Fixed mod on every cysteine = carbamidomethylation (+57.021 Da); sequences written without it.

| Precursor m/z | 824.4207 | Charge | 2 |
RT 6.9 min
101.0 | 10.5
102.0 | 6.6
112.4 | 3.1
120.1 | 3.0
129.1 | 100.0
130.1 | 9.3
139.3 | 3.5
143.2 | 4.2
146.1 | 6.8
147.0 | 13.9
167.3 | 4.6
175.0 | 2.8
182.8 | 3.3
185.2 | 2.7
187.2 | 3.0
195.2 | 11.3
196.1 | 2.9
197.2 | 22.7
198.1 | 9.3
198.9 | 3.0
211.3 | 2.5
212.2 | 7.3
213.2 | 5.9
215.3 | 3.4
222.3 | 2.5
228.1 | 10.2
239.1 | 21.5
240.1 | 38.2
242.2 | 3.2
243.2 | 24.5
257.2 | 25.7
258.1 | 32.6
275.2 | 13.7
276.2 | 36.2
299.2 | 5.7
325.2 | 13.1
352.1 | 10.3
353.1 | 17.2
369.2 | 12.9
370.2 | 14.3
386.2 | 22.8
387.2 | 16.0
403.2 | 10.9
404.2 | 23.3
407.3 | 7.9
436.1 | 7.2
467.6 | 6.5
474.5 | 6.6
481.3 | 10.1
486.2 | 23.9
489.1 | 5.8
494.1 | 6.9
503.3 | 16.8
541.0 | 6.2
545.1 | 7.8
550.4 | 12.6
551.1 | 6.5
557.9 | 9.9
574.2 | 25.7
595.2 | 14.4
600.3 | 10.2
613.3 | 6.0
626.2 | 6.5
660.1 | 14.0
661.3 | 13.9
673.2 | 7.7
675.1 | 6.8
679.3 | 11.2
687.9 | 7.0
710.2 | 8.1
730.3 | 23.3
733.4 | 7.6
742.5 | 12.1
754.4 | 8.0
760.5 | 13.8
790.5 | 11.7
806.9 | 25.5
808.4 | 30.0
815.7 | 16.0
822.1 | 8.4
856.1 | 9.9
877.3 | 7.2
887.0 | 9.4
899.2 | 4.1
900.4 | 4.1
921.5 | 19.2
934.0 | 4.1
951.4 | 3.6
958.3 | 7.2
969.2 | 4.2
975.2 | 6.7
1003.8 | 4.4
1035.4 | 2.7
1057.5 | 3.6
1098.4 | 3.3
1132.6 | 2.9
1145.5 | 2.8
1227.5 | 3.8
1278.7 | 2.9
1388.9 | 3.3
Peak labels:
| m/z | ion |
|---|---|
| 147.0 | y1 |
| 275.2 | y2 |
| 403.2 | y3 |
| 550.4 | y4 |
| 679.3 | y5 |
| 808.4 | y6 |
| 921.5 | y7 |
| 1278.7 | y10 |
| 760.5 | y12(2+) |
| 370.2 | b3 |
| 613.3 | b5 |
| 129.1 | y1-H2O |
| 258.1 | y2-NH3 |
| 386.2 | y3-NH3 |
| 661.3 | y5-H2O |
| 1132.6 | y9-NH3 |
| 239.1 | b2-H2O |
| 240.1 | b2-NH3 |
| 352.1 | b3-H2O |
| 353.1 | b3-NH3 |
| 481.3 | b4-H2O |
| 595.2 | b5-H2O |
| 951.4 | b8-H2O |
| 101.0 | a1 |
| 257.2 | b2 or y2-H2O |
| 815.7 | precursor-H2O(2+) |
| 120.1 | F immonium |
Call: QQLENNLEEFKQK (prob. 0.99)
Modified residues: none; Precursor error: +0.3 ppm; Share of listed intensity explained: 43%; Bond coverage: 10 of 12; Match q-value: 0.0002; Order taken from the database: Q2-L3, E4-N5

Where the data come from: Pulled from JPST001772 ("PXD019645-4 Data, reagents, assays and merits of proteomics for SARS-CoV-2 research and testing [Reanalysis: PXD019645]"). The enzyme used for digestion was trypsin. These spectra were measured on Orbitrap Fusion Lumos. Low-resolution MS/MS; allow 0.5 m/z on fragment masses.